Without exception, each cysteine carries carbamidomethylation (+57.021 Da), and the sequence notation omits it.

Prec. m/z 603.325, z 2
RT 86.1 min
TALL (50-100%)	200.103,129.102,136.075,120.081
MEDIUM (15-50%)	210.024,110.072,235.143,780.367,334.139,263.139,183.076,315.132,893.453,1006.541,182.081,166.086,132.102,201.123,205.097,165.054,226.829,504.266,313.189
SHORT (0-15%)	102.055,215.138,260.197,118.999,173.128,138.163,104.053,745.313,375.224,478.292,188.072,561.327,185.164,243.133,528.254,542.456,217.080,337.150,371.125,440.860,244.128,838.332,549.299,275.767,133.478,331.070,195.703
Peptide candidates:
1. AQILFEEN(deam)KL [99%]
Monoisotopic mass: 1204.6340 Da
Intensity explained: 32%
Bond coverage: 7 of 9
From protein: V-set and transmembrane domain-containing protein 4 (VSTM4, Q8IW00)
Protein positions: 311-320
Order taken from the database: A1-Q2, F5-E6
Identified fragments: y(1) 132.102 | y(2) 260.197 | y(3) 375.224 | y(4) 504.266 | y(6) 780.367 | y(7) 893.453 | y(8) 1006.541 | b(2) 200.103 | b(3) 313.189 | b(2)-NH3 183.076 | Imm-E 102.055 | Imm-F 120.081

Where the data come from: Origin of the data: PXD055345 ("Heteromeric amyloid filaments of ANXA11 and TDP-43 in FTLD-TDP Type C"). The sample originates from Homo sapiens. Experimental condition: material: prefrontal cortex, sarkosyl-insoluble filament extract; clinical group: FTLD-TDP type C; extract: sarkosyl-insoluble, chymotrypsin digest; fraction: 1. The peptides result from digestion with chymotrypsin. Data were collected with HCD fragmentation on Q Exactive Plus.